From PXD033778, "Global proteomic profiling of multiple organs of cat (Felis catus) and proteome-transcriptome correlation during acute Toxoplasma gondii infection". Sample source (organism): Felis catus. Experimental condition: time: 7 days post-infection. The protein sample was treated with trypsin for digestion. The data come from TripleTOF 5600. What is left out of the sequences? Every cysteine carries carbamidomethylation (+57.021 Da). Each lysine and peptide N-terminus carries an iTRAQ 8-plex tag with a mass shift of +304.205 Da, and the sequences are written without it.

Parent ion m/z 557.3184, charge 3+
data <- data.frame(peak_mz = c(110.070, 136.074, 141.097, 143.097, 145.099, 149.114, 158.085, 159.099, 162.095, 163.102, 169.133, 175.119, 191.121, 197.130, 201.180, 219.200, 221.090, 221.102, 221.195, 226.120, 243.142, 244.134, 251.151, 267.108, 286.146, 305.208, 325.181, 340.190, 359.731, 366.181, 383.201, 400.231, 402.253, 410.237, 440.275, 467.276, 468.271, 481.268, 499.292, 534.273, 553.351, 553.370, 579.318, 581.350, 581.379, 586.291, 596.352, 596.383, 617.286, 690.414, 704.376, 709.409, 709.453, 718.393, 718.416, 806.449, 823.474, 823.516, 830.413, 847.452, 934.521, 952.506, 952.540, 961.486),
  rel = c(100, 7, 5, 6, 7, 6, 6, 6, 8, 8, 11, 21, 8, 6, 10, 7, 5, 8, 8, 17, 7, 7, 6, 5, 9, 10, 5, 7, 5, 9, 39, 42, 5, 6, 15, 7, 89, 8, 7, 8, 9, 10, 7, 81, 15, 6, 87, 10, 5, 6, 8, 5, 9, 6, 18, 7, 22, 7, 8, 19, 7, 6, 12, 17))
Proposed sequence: YLHENLPVPQR
Probability: 0.90
Mods: only the fixed ones | Calculated monoisotopic mass: 1668.9254 Da | Mass error: +4.7 ppm | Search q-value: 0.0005 | Protein: Delta-1-pyrroline-5-carboxylate synthase (ALDH18A1, A0ABI7WVH9) | Precursor neutral mass: 1668.933 Da | Residues whose order the peaks leave open: P9-Q10
Explained peaks: 175.119 (y1), 400.231 (y3), 499.292 (y4), 596.352 (y5), 823.474 (y7), 952.506 (y8), 468.271 (b1), 581.350 (b2), 718.416 (b3), 847.452 (b4), 961.486 (b5), 286.146 (y2-NH3), 383.201 (y3-NH3), 579.318 (y5-NH3), 806.449 (y7-NH3), 934.521 (y8-H2O), 440.275 (a1), 553.370 (a2), 690.414 (a3), 267.108 (internal-HE), 325.181 (internal-NLP), 110.070 (Imm-H), 136.074 (Imm-Y), 305.208 (cleaved tag)